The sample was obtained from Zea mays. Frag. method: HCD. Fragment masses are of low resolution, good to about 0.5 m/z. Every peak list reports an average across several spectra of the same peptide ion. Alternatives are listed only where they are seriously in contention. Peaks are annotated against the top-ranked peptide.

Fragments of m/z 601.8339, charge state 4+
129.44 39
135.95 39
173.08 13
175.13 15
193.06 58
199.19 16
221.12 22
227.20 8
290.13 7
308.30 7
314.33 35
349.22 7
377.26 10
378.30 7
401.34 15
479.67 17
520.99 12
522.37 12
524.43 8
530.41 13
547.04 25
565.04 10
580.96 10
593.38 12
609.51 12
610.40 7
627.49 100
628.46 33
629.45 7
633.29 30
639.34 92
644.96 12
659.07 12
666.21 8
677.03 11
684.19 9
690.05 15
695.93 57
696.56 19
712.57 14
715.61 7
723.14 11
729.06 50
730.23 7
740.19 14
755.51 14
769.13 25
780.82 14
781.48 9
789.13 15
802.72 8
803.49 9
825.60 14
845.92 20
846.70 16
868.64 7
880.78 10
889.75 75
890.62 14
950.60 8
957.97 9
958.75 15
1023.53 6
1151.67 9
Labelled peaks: imm(Y) (135.95); y1 (175.13); a2 (193.06); b2 (221.12); b6(2+) or y5(2+) (314.33); a4 (349.22); b4 (377.26); y3 (401.34); y4 (530.41); b16(3+) or y15(3+) (593.38); y5-H2O or b6-H2O (609.51); y5 (627.49); y5+i (628.46); y17(3+) (677.03); y18(3+) (695.93); b13(2+) (712.57); y19(3+) (729.06); y6 (755.51); b14(2+) (769.13); y13(2+) (802.72); b15(2+) (825.60); y14(2+) (845.92); y7 (868.64); y15(2+) or b16(2+) (889.75); y16(2+) (957.97)
Possible sequences:
* GYVGIHSSGFRDFLLKPELLR: 99%
Modifications: none; Formula: C112H174N30O29; Residues whose order the peaks leave open: G1-Y2, H6-S7, G9-F13